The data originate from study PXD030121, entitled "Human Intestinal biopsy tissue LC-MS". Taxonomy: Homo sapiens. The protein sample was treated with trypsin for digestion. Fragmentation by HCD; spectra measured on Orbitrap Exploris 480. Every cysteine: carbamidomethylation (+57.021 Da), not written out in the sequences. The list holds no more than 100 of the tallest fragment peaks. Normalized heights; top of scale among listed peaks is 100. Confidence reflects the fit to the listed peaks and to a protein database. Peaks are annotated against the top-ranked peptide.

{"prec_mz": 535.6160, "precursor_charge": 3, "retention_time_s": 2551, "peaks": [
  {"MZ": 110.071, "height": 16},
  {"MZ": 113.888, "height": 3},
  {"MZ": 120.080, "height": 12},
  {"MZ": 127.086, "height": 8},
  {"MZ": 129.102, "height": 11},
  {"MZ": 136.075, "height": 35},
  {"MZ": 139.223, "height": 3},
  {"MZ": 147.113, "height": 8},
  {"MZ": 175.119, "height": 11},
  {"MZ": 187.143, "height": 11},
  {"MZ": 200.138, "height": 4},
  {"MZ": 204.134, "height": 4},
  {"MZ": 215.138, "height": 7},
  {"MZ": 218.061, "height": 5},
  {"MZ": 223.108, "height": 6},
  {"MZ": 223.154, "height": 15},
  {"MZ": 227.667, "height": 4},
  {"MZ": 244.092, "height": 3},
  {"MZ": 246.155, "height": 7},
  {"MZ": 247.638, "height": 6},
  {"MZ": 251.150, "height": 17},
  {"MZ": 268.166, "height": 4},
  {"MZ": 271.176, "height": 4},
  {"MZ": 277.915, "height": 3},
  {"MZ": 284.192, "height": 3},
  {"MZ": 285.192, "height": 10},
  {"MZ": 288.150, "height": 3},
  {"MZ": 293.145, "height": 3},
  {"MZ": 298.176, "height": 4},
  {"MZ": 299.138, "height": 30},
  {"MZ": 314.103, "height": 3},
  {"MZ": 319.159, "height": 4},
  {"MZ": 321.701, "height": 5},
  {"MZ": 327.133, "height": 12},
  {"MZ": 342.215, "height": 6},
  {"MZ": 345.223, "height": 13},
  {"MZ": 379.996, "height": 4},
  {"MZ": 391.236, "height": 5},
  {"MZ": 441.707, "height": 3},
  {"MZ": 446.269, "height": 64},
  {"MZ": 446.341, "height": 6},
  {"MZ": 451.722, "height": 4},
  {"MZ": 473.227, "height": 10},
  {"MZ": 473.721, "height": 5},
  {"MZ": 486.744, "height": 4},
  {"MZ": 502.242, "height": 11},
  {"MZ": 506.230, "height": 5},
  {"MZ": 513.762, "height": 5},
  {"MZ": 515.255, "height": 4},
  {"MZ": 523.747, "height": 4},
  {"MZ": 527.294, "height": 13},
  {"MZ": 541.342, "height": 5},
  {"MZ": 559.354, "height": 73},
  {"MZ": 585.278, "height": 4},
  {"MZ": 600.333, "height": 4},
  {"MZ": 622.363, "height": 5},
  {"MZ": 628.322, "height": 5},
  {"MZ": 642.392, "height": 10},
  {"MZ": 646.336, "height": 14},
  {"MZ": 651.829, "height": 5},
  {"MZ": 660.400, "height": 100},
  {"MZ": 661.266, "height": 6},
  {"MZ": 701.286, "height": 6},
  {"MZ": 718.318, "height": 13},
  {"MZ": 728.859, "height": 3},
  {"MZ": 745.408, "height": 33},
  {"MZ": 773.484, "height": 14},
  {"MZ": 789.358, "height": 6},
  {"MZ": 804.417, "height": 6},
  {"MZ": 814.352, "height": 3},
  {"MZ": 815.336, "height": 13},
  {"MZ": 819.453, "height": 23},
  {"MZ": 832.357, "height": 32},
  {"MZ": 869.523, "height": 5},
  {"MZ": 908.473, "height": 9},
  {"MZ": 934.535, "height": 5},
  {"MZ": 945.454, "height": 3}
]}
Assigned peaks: 175.12: y1 +R, 246.16: y2 +A, 345.22: y3 +V, 446.27: y4 +T, 559.35: y5 +L, 660.40: y6 +T, 773.48: y7 +L, 285.19: b2 +(+43.01)-IK, 342.22: b3 +G, 502.24: b4 +C, 718.32: b6 +TD, 832.36: b7 +N, 945.45: b8 +L, 473.23: b8++, 523.75: b9++ +T, 541.34: y5-H2O, 271.18: y5-H2O++, 642.39: y6-H2O, 321.70: y6-H2O++, 869.52: y8-H2O, 651.83: y12-H2O++, 268.17: b2-NH3, 585.28: b5-H2O, 293.15: b5-H2O++, 701.29: b6-NH3, 814.35: b7-H2O, 815.34: b7-NH3, 129.10: a1, 187.14: internal-LT-CO, 215.14: internal-LT, 218.06: internal-GC
Ranking:
- (+43.01)-IKGCTDNLTLTVAR (medium, 75%)
- IK(+43.01)GCTDNLTLTVAR (very low, 10%)
From protein: PDZ and LIM domain protein 1 (PDLIM1, O00151)
Residues: 70-83
Observed mass: 1603.826 Da